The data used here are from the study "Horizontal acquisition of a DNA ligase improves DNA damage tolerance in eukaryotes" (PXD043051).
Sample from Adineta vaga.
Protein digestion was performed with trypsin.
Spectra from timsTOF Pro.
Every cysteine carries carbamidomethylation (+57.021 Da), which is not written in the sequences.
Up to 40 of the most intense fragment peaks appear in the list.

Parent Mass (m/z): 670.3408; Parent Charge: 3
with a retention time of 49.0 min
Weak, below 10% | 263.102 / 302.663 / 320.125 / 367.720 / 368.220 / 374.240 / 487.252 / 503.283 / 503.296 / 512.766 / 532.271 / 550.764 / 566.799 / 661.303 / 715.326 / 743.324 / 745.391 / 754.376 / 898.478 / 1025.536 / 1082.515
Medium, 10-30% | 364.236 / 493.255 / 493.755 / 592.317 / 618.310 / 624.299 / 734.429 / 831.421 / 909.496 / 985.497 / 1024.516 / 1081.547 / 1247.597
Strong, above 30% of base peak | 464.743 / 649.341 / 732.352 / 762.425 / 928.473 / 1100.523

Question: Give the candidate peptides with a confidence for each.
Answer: IIHGGNGLFDGPVNDENLK
Probability: 0.99
Competing matches: none

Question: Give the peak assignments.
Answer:
| m/z | ion |
|---|---|
| 263.102 | internal FD |
| 320.125 | internal FDG |
| 364.236 | b3 |
| 374.240 | y3 |
| 464.743 | y8^2 |
| 493.255 | y9^2 |
| 493.755 | y9^2+i |
| 503.283 | y4 |
| 512.766 | b10^2 |
| 532.271 | b11-H2O^2 |
| 550.764 | y10^2 |
| 592.317 | b6 |
| 618.310 | y5 |
| 624.299 | y11^2 |
| 649.341 | b7 |
| 715.326 | y6-NH3 |
| 732.352 | y6 |
| 734.429 | a8 |
| 762.425 | b8 |
| 831.421 | y7 |
| 909.496 | b9 |
| 928.473 | y8 |
| 985.497 | y9 |
| 1024.516 | b10 |
| 1081.547 | b11 |
| 1082.515 | y10-H2O |
| 1100.523 | y10 |
| 1247.597 | y11 |

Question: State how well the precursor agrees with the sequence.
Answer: The calculated m/z comes out at 670.3411, for an error of -0.4 ppm.

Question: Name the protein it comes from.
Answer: Urease (JYZ213_LOCUS10324, A0A813Z9B2, Adineta steineri), residues 223 to 241; it is shared, with other genes numbering 4.

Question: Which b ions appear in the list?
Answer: b3, b6, b7, b8, b9, b10 and b11.